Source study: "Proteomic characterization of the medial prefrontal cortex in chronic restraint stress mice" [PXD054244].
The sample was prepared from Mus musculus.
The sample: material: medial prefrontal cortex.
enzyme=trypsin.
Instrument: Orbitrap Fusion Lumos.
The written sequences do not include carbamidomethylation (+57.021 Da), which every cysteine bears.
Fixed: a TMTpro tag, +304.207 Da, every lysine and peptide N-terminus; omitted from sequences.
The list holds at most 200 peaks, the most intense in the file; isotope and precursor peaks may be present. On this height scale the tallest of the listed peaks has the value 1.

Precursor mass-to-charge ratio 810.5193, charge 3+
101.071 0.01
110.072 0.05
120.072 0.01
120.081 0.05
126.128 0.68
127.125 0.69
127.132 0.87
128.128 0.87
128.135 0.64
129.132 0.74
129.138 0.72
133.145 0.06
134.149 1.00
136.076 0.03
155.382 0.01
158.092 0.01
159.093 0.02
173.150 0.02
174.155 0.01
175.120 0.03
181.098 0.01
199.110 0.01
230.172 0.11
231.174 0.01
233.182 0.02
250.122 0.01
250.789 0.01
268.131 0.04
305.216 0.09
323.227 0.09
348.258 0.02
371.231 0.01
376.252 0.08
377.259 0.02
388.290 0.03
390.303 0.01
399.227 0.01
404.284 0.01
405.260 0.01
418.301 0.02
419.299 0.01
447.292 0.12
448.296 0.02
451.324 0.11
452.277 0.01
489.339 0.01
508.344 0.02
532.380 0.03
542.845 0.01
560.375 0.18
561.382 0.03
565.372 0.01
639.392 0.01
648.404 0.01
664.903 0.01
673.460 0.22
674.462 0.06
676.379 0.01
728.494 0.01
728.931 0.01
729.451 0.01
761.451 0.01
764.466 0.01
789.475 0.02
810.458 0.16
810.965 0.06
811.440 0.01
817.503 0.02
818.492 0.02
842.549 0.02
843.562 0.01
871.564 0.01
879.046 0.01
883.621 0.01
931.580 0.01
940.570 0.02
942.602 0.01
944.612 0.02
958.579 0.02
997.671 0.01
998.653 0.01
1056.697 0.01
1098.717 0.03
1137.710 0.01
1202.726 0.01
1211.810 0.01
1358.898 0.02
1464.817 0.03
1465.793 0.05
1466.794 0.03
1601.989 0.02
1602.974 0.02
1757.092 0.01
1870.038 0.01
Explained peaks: 451.324 y1+ | 883.621 y2+ | 997.671 y3+ | 1098.717 y4+ | 1211.810 y5+ | 1757.092 y10+ | 879.046 y10++ | 376.252 b1+ | 447.292 b2+ | 560.375 b3+ | 673.460 b4+ | 871.564 b6+ | 958.579 b7+ | 940.570 b7-H2O+ | 348.258 a1+ | 532.380 a3+ | 843.562 a6+ | 181.098 int PT-H2O | 199.110 int PT | 399.227 int LPTS | 648.404 int TNK | 120.081 imm. F | 305.216 cleaved tag | 126.128 reporter ion | 127.125 reporter ion | 127.132 reporter ion | 128.128 reporter ion | 128.135 reporter ion | 129.132 reporter ion | 129.138 reporter ion | 133.145 reporter ion | 134.149 reporter ion | 448.296 b2+ M+1 | 561.382 b3+ M+1 | 674.462 b4+ M+1
Peptide matches:
* AAILPTSIFLTNKK: 99%
Modifications: only the fixed ones
Explained intensity: 84%
Bond coverage: 11 of 13
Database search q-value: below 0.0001
Protein match: Protein arginine N-methyltransferase 5 (Prmt5, Q8CIG8)
Protein positions: 228-241
Neutral mass: 2428.536 Da